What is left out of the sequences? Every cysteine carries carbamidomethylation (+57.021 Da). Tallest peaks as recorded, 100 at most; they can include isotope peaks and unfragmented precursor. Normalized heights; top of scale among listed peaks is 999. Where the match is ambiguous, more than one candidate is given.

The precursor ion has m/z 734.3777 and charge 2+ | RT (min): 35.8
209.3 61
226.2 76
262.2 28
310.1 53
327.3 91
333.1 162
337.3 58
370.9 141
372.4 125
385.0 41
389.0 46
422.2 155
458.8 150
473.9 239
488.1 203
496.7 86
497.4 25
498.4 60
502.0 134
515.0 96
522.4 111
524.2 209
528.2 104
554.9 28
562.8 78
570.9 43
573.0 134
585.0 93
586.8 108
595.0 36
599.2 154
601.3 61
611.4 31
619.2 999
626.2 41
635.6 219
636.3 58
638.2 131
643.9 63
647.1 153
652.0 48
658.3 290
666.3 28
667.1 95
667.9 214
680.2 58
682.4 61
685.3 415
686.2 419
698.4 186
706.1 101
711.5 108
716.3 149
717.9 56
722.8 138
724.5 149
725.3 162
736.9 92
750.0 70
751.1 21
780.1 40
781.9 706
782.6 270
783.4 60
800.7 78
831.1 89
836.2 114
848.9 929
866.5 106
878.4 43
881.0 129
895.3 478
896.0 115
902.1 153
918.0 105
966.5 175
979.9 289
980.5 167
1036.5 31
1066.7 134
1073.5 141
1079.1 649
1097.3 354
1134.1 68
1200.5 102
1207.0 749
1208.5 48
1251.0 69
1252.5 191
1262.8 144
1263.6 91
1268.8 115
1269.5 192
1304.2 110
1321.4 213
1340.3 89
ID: VVGDMALYMVQNK
Chance of being right: 99%
Modified residues: none
Elemental formula: C64H106N16O19S2
Calculated mass: 1466.7262 Da
Error: +10.0 ppm
Source protein: Pyruvate carboxylase (C8U37_10548, A0A2T5IMW3)
Measured neutral mass: 1466.741 Da
Stretches of unproven order: G3-D4, Q11-N12
Explained peaks: y3+ 389.0, y4+ 488.1, y5+ 619.2, y6+ 781.9, y7+ 895.3, y8+ 966.5, y9+ 1097.3, y11+ 1269.5, y12++ 685.3, b4+ 370.9, b5+ 502.0, b6+ 573.0, b7+ 686.2, b10+ 1079.1, b12+ 1321.4, y5-H2O+ 601.3, y7-NH3+ 878.4, y11-NH3+ 1252.5, b8-H2O+ 831.1, parent-H2O++ 725.3

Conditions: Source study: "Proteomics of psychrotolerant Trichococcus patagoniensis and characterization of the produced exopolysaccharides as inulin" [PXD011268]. Sampled organism(s): Trichococcus patagoniensis. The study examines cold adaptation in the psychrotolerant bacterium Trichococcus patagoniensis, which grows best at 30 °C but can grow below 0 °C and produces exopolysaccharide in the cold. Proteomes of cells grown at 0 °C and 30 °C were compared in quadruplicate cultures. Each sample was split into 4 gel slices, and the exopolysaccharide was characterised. Sample conditions: strain: DSM 18806T; material: cells; treatment: growth at 0 °C; extract: French press lysate, in-gel tryptic digest; fraction: gel slice a. enzyme=trypsin. Tandem mass spectra were obtained on LTQ Orbitrap by means of CID fragmentation. The fragment scans are low resolution (about ±0.5 m/z).